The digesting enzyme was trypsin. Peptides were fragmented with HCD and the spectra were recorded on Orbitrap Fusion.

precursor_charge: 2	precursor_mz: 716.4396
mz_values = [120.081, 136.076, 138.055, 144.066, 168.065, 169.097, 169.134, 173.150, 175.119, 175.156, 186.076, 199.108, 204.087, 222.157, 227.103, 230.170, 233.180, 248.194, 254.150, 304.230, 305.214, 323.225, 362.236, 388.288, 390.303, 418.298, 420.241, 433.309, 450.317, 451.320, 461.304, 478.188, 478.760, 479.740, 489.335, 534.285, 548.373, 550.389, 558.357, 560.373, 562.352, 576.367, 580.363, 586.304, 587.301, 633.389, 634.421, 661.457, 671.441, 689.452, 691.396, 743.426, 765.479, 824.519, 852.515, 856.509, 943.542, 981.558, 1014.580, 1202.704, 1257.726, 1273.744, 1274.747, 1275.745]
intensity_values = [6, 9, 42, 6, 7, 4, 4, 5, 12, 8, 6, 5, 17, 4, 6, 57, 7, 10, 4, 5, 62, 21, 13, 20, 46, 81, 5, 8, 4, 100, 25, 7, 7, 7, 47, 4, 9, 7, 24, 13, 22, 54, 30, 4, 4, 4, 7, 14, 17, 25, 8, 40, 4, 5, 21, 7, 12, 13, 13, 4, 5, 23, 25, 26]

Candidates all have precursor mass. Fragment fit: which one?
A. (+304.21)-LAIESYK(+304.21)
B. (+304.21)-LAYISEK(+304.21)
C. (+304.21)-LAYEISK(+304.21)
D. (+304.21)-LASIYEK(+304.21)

D, sequence (+304.21)-LASIYEK(+304.21). b and y ions with a match: 6 for A, 9 for B, 6 for C and 12 for D.

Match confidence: 85%
Competing matches: (+304.21)-LASLYEK(+304.21), 10%
Fragment assignments (top candidate):
136.08: Imm-Y
305.21: tag ion
390.30: a1
418.30: b1
420.24: y4-NH3 2+
433.31: y1-H2O
451.32: y1
489.34: b2
548.37: a3
558.36: b3-H2O
562.35: y2-H2O
576.37: b3
580.36: y2
661.46: a4
671.44: b4-H2O
689.45: b4
743.43: y3
824.52: a5
852.52: b5
856.51: y4
943.54: y5
981.56: b6
1014.58: y6